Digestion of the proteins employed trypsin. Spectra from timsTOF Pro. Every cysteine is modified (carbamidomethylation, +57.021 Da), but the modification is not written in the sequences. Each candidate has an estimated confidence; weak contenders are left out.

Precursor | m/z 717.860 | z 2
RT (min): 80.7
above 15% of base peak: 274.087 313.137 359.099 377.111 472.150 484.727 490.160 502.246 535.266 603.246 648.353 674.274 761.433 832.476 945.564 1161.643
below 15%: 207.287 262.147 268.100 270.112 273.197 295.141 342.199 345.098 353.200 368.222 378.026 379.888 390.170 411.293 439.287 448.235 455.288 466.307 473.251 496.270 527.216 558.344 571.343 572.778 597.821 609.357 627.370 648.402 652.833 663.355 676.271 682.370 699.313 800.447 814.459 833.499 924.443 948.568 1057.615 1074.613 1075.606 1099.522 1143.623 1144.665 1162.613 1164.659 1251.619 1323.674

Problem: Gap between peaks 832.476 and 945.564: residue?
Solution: With a residue mass of 113.084, leucine or isoleucine (L/I) matches the gap of 113.088.

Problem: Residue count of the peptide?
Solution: Length: 13 residues.

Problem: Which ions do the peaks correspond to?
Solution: 448.235 is y4, 535.266 is y5, 648.353 is y6, 761.433 is y7, 832.476 is y8, 945.564 is y9, 1074.613 is y10, 1161.643 is y11, 274.087 is b2, 490.160 is b4, 603.246 is b5, 674.274 is b6, 814.459 is y8-18, 1143.623 is y11-18, 652.833 is y12-17^2, 472.150 is b4-18, 359.099 is CSE-18 internal, 377.111 is CSE internal, 411.293 is LALL internal, 1075.606 is y10+i

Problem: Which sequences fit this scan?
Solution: {"[Acetyl]-ACSELALLSVSDK": "99%"}

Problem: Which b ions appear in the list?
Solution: b2, b4, b5 and b6.

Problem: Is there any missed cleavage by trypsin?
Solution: Zero.

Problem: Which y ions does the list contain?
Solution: y4, y5, y6, y7, y8, y9, y10 and y11.

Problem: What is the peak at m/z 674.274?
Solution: Ion b6 is the peak at m/z 674.274: the first 6 residues (ACSELA), charge 1+.